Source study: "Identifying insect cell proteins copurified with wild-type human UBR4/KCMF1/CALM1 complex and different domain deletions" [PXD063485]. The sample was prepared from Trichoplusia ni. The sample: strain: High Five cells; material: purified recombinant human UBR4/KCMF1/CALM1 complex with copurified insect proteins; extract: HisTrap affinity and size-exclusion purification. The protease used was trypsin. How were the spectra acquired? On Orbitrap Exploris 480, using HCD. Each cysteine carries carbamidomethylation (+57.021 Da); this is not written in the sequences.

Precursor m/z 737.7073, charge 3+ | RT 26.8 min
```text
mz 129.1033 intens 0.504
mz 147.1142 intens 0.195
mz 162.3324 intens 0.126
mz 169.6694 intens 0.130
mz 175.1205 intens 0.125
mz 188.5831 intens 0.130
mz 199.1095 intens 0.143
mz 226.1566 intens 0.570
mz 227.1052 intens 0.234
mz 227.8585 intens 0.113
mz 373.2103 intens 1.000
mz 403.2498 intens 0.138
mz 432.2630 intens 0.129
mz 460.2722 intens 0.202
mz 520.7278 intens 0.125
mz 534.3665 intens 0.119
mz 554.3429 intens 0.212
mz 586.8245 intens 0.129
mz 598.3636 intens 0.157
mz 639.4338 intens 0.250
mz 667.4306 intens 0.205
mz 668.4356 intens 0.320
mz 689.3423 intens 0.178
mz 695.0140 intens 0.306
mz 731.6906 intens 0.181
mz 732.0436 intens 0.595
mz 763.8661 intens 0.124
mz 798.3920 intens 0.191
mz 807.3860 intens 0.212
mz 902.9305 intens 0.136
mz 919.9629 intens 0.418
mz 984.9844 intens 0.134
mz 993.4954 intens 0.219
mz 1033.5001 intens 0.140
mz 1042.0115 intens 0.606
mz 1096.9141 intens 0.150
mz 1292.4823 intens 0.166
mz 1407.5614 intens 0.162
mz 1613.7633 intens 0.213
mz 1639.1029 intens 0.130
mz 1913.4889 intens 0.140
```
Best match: KPQDNLRPEGDFESPKPEK
Reliability: good, 90%
Runners-up: none in contention
PTMs: none | Elemental formula: C96H151N27O33 | Calculated monoisotopic mass: 2210.0968 Da | Mass error: +1.5 ppm | Share of listed intensity explained: 62% | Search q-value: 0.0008 | Protein match: Titin isoform X1 (LOC113495447, A0A7E5VNR1) | Stretches of unproven order: Q3-E13, P15-K16, P17-E18
Fragment ions: 373.21 -> y3, 1042.01 -> y18^2+, 732.04 -> p-NH3^3+, 226.16 -> b2, 129.10 -> y1-H2O, 919.96 -> b16^2+, 695.01 -> y18^3+, 227.11 -> int(PE), 993.50 -> y17^2+, 1613.76 -> b14, 807.39 -> b14^2+, 147.11 -> y1, 798.39 -> b14-H2O^2+, 598.36 -> y5, 199.11 -> int(PE-CO), 1033.50 -> y18-NH3^2+, 984.98 -> y17-NH3^2+, 763.87 -> b13^2+